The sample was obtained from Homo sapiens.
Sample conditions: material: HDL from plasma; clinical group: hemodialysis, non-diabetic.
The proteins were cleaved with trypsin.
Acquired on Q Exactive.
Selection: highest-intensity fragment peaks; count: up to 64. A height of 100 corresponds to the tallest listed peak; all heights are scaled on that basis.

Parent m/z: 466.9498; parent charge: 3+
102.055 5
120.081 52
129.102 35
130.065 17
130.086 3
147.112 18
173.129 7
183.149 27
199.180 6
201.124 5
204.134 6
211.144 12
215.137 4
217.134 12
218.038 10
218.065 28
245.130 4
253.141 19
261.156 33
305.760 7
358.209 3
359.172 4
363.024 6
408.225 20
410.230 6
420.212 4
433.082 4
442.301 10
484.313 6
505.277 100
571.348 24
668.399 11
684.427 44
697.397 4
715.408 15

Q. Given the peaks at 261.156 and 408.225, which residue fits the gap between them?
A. Spacing 147.069 -> phenylalanine (F), residue mass 147.068.

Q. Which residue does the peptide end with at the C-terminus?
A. K, lysine.

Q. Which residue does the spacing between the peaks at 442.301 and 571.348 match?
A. The spacing comes out at 129.047. That corresponds to glutamate (E), residue mass 129.043.

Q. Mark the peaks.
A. 147.112 is y1, 204.134 is y2, 261.156 is y3, 408.225 is y4, 505.277 is y5, 253.141 is y5 2+, 715.408 is y7, 358.209 is y7 2+, 201.124 is b2, 442.301 is b4, 571.348 is b5, 684.427 is b6, 129.102 is y1-H2O, 130.086 is y1-NH3, 173.129 is a2, 183.149 is int. IP-CO, 211.144 is int. IP, 217.134 is int. PF-CO, 245.130 is int. PF, 359.172 is int. PFGG, 484.313 is int. LKIE, 102.055 is imm(E), 120.081 is imm(F)

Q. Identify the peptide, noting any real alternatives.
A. SLKIEIPLPFGGK
P(correct): 99%
Lower-ranked matches: none in contention